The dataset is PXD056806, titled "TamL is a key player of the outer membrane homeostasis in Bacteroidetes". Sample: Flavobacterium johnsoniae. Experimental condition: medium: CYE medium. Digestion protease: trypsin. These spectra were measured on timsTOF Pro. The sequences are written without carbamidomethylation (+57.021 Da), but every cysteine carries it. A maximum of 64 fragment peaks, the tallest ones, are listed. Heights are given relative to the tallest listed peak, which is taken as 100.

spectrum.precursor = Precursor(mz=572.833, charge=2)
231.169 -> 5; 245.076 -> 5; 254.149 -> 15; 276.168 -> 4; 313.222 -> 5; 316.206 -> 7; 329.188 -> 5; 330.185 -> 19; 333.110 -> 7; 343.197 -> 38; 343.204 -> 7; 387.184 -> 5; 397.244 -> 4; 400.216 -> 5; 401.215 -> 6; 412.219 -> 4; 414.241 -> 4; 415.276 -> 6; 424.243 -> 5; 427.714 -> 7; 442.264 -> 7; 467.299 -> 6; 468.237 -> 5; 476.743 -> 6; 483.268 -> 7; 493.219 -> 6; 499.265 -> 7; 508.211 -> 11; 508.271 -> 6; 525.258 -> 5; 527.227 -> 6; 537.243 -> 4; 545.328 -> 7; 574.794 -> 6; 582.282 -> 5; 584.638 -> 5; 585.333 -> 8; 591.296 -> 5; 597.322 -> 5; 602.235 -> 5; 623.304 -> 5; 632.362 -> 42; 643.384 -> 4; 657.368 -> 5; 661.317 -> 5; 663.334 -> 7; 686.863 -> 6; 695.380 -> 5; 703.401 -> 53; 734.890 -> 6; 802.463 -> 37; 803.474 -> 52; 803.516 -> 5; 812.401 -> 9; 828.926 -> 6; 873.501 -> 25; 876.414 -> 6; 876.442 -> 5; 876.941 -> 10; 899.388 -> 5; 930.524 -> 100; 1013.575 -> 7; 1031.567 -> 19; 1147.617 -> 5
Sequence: LTGAVASIDVAK
Certainty: 0.99
Monoisotopic mass: 1143.6499 Da | Intensity explained: 49% | Bond coverage: 7 of 11 | Measured neutral mass: 1143.651 Da
Annotation: 545.33 -> y5, 632.36 -> y6, 703.40 -> y7, 802.46 -> y8, 873.50 -> y9, 930.52 -> y10, 1031.57 -> y11, 343.20 -> b4, 442.26 -> b5, 254.15 -> b3-H2O, 387.18 -> ASID internal